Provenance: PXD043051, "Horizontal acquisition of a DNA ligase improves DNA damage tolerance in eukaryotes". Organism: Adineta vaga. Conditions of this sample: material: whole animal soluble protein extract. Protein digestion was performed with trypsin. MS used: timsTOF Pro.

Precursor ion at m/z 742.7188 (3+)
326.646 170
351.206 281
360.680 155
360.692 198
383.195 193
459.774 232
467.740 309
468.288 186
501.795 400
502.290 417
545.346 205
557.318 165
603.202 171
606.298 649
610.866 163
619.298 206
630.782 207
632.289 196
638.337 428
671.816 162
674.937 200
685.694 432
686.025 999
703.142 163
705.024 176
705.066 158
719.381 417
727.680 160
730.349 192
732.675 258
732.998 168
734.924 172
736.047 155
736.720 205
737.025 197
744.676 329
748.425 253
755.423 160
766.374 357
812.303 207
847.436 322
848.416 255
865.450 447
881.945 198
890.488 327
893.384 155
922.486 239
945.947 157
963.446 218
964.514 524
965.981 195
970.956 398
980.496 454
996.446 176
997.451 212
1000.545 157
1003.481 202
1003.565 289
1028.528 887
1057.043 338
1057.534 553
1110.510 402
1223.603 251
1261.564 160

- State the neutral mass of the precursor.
  First m/z − 1.00728, then × 3: 2225.135 Da.

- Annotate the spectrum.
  [(686.03, "y18 3+"), (1028.53, "y18 2+"), (606.30, "y5"), (502.29, "b10 2+"), (719.38, "y6"), (1110.51, "y9"), (1057.04, "y19 2+"), (890.49, "b9"), (1003.57, "b10"), (848.42, "y7"), (1223.60, "y10"), (922.49, "y16 2+"), (963.45, "y8"), (736.72, "parent-H2O 3+"), (383.20, "b4")]

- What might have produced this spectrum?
  1. LGPN[Deamidated]SGLHIIIFDEIDAIC[Carbamidomethyl]K: 98%